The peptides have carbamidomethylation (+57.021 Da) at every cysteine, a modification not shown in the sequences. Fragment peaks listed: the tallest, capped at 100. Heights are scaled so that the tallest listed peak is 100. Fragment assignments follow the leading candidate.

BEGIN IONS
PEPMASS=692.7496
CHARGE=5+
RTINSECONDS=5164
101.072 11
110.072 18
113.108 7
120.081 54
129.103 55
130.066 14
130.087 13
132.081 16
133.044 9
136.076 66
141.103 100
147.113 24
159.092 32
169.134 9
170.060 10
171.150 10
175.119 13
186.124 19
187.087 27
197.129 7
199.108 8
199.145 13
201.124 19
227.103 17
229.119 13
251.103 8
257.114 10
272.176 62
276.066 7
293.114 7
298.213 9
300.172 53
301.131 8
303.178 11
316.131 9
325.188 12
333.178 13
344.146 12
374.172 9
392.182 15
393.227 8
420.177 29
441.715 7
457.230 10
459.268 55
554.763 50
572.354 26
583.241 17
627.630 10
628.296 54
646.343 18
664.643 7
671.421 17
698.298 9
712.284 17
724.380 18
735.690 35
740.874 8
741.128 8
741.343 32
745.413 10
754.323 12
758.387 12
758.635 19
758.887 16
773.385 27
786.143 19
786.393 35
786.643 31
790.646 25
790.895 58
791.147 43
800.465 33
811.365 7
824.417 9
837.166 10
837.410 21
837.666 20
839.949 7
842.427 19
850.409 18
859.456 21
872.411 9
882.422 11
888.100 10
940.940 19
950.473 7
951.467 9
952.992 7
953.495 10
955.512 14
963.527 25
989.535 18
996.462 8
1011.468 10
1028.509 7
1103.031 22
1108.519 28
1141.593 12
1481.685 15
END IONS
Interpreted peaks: y1 147.11, y3 333.18, y6 754.32, y7 882.42, y7++ 441.72, y8 1011.47, y9 1108.52, y9++ 554.76, y10++ 628.30, y12 1481.69, y12++ 741.34, y14++ 872.41, y15++ 940.94, y15+++ 627.63, y18++ 1103.03, y18+++ 735.69, y19+++ 773.39, b2 300.17, b10 1141.59, b17++ 989.54, y1-H2O 129.10, y1-NH3 130.09, y16-NH3++ 996.46, a2 272.18, int. PVQ 325.19, int. DLD 344.15, int. PEF 374.17, int. LDLD 457.23, int. PVQHYV 724.38, immonium Q 101.07, immonium H 110.07, immonium F 120.08, immonium Y 136.08, immonium W 159.09
Putative IDs:
1. LWEAGKLDLDIPVQHYVPEFPEKEYEGEK at M+1	0.90
Mods: none; Monoisotopic mass: 3457.7082 Da; Intensity explained: 42%; Bond coverage: 13 of 28; From protein: Serine beta-lactamase-like protein LACTB, mitochondrial (LACTB, P83111); Protein positions: 177-205; Protein's organism: Homo sapiens; Measured neutral mass: 3458.712 Da (M+1 peak); Residues the ladder does not order: L1-W2, E3-D10, P12-Q14, Y16-V17, P18-E19, E24-E26, G27-E28

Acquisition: The sample under study is from Homo sapiens. Recorded for this sample: material: bladder tissue; method: LC-MS/MS, Q Exactive HF. Protease used: trypsin. Fragmentation: HCD.